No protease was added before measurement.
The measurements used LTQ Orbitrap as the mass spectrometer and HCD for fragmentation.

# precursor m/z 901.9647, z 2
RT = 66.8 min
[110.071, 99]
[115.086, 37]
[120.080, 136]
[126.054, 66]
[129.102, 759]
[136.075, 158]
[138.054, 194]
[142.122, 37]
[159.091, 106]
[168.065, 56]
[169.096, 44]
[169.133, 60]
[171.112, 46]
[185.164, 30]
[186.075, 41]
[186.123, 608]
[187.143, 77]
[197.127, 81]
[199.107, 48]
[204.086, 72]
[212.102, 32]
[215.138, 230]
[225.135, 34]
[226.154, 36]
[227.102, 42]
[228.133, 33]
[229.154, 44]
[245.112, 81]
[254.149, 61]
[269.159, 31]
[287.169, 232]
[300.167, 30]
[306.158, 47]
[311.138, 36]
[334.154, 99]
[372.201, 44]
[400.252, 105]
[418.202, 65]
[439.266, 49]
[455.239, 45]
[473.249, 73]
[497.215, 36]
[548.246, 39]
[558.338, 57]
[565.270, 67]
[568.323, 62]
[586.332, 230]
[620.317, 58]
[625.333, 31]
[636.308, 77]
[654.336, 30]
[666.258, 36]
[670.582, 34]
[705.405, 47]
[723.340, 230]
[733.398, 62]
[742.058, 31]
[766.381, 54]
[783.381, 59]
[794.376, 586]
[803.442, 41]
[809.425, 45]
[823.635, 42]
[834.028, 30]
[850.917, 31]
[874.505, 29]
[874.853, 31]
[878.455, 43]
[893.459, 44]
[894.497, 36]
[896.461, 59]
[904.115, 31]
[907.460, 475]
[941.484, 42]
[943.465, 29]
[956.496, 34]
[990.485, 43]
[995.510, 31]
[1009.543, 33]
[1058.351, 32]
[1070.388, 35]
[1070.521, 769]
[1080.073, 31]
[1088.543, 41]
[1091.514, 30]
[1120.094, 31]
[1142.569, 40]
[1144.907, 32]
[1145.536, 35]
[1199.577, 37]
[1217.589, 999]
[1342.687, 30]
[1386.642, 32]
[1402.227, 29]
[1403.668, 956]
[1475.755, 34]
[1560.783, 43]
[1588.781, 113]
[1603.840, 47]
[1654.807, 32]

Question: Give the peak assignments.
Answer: {"418.20": "y3", "565.27": "y4", "636.31": "y5", "723.34": "y6", "794.38": "y7", "907.46": "y8", "1070.52": "y9", "1217.59": "y10", "1403.67": "y11", "766.38": "y12++", "1588.78": "y13", "215.14": "b2", "400.25": "b4", "586.33": "b5", "733.40": "b6", "896.46": "b7", "1009.54": "b8", "548.25": "y4-NH3", "1199.58": "y10-H2O", "1386.64": "y11-NH3", "197.13": "b2-H2O", "254.15": "b3-H2O", "568.32": "b5-H2O", "878.46": "b7-H2O", "187.14": "a2", "558.34": "a5", "705.41": "a6", "186.12": "GK internal", "269.16": "TGK-H2O internal", "287.17": "TGK internal", "306.16": "WF-CO internal", "311.14": "FY internal", "334.15": "WF internal", "372.20": "GKW internal", "473.25": "TGKW internal", "497.22": "WFY internal", "120.08": "imm. F", "136.08": "imm. Y", "159.09": "imm. W"}

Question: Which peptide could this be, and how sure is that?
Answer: ITGKWFYIASAFRNE
Posterior probability: 99%
Other contenders: none

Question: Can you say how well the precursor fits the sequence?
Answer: The expected m/z is 901.9649, making the error -0.2 ppm.

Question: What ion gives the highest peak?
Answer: You are looking at y10 at m/z 1217.589, which corresponds to the last 10 residues (FYIASAFRNE), charge 1+.

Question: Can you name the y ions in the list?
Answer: y3, y4, y5, y6, y7, y8, y9, y10, y11, y12 and y13.